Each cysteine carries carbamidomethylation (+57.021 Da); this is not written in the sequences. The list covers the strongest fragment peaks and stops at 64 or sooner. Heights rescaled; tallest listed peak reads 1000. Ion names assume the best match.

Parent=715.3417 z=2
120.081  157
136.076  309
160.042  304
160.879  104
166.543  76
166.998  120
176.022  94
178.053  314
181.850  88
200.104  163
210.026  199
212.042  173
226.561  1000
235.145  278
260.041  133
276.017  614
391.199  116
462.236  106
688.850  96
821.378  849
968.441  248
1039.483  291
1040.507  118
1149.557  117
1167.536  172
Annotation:
821.378,y7
968.441,y8 +F
1039.483,y9 +A
1167.536,y10 +Q
391.199,b3 +YVQ
462.236,b4 +A
235.145,a2
200.104,internal QA
120.081,Imm-F
136.076,Imm-Y
First choice: YVQAFPEYGAER
Est. probability: 90%
Mods: none; Precursor error: +1.0 ppm; Explained intensity: 43%; Bond coverage: 4 of 11

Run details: Recorded for this sample: organism: Fervidobacterium sp; strain: DSM 21710; genome: CP126500. Proteolytic enzyme: trypsin. The instrument in this experiment was Orbitrap Exploris 480.